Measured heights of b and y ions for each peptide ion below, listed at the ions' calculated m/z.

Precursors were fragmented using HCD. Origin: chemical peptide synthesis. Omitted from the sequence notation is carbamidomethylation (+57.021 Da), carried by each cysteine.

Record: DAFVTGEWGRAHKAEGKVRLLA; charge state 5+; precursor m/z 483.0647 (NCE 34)
pico 187.071 intens. 46 b2; pico 203.139 intens. 3 y2; pico 334.140 intens. 15 b3; pico 378.758 intens. 10 y7²⁺; pico 443.279 intens. 2 y8²⁺;
pico 472.324 intens. 3 y4; pico 478.798 intens. 9 y9²⁺; pico 502.639 intens. 10 y14³⁺; pico 542.846 intens. 14 y10²⁺; pico 564.665 intens. 26 y15³⁺;
pico 571.393 intens. 9 y5; pico 607.680 intens. 13 y16³⁺; pico 611.375 intens. 2 y11²⁺; pico 626.687 intens. 59 y17³⁺; pico 660.369 intens. 100 y18³⁺;
pico 693.392 intens. 10 y19³⁺; pico 699.488 intens. 2 y6; pico 753.455 intens. 8 y14²⁺; pico 756.509 intens. 11 y7; pico 846.494 intens. 8 y15²⁺;
pico 885.552 intens. 10 y8; pico 911.016 intens. 2 y16²⁺; pico 939.526 intens. 4 y17²⁺; pico 956.589 intens. 13 y9; pico 990.050 intens. 1 y18²⁺

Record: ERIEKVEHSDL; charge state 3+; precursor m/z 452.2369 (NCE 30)
pico 132.102 intens. 34 y1; pico 247.129 intens. 19 y2; pico 286.151 intens. 14 b2; pico 350.169 intens. 5 y6²⁺; pico 378.224 intens. 11 b6²⁺;
pico 399.235 intens. 10 b3; pico 471.220 intens. 9 y4; pico 511.275 intens. 82 b8²⁺; pico 528.278 intens. 30 b4; pico 554.791 intens. 25 b9²⁺;
pico 600.262 intens. 12 y5; pico 612.304 intens. 100 b10²⁺; pico 656.373 intens. 20 b5; pico 699.331 intens. 16 y6; pico 884.484 intens. 11 b7

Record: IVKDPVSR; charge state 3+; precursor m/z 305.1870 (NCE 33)
pico 175.119 intens. 23 y1; pico 213.160 intens. 2 b2; pico 228.644 intens. 1 b4²⁺; pico 229.640 intens. 4 y4²⁺; pico 262.151 intens. 36 y2;
pico 351.201 intens. 4 y6²⁺; pico 361.219 intens. 9 y3; pico 456.282 intens. 5 b4; pico 458.272 intens. 100 y4; pico 573.299 intens. 19 y5;
pico 701.394 intens. 3 y6

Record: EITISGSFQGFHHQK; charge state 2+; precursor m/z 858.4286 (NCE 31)
pico 147.113 intens. 3 y1; pico 243.134 intens. 23 b2; pico 275.171 intens. 7 y2; pico 344.182 intens. 33 b3; pico 412.230 intens. 23 y3;
pico 457.266 intens. 3 b4; pico 549.289 intens. 21 y4; pico 558.273 intens. 4 y9²⁺; pico 586.783 intens. 7 y10²⁺; pico 630.299 intens. 32 y11²⁺;
pico 686.841 intens. 12 y12²⁺; pico 696.358 intens. 5 y5; pico 737.365 intens. 24 y13²⁺; pico 753.379 intens. 25 y6; pico 785.376 intens. 3 b14²⁺;
pico 793.907 intens. 3 y14²⁺; pico 881.438 intens. 7 y7; pico 1028.506 intens. 15 y8; pico 1115.538 intens. 14 y9; pico 1172.560 intens. 43 y10;
pico 1259.592 intens. 100 y11; pico 1372.676 intens. 19 y12; pico 1473.723 intens. 17 y13

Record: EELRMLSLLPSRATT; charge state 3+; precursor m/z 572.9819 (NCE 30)
pico 120.066 intens. 4 y1; pico 316.672 intens. 30 y6²⁺; pico 373.214 intens. 2 y7²⁺; pico 430.221 intens. 1 b7²⁺; pico 473.272 intens. 2 y9²⁺;
pico 535.283 intens. 6 y5; pico 632.336 intens. 100 y6; pico 729.927 intens. 2 y13²⁺; pico 745.420 intens. 7 y7; pico 772.402 intens. 2 b6;
pico 799.440 intens. 2 b14²⁺; pico 858.504 intens. 2 y8; pico 859.434 intens. 11 b7; pico 945.536 intens. 4 y9; pico 972.518 intens. 32 b8;
pico 1085.602 intens. 7 b9